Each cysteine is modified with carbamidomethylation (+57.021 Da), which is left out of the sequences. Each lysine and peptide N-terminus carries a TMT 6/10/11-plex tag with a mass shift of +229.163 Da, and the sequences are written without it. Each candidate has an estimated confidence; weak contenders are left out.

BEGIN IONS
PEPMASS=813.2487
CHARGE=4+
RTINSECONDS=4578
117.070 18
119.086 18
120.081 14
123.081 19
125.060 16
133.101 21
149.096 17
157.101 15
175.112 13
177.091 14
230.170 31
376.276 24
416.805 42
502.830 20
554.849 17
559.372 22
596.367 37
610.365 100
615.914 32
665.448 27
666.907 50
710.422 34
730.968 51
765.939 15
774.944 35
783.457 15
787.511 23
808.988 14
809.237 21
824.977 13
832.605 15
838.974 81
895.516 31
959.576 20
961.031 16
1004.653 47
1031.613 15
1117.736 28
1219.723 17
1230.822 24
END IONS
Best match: KFVGGSGQISEQIMVLLGDKVK - 0.99
Formula: C136[13C]16H257N31[15N]4O39S; Calculated mass: 3248.9342 Da; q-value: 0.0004; Protein: Amine oxidase [flavin-containing] A (Maoa, Q64133); Location: 218-239; Species: Mus musculus; Observed mass: 3248.966 Da; Residues the ladder does not order: K1-Q8, G18-D19, K20-V21
Ions assigned:
120.081  F immonium
230.170  cleaved tag
376.276  y1
416.805  y3++
502.830  y5++
559.372  y6++
610.365  b8++
615.914  y7++
665.448  y8++
666.907  b9++
710.422  b10++
730.968  y9++
765.939  b11-H2O++
774.944  b11++
787.511  y10++
808.988  precursor-NH3++++
809.237  precursor-NH3++++ iso1
832.605  y3
838.974  b12++
895.516  b13++
959.576  y13++
961.031  b14++
1004.653  y5
1117.736  y6
1219.723  b8
1230.822  y7

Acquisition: The material is from Mus musculus. The proteins underwent trypsin digestion. Spectra from Orbitrap Exploris 240, fragmentation method HCD.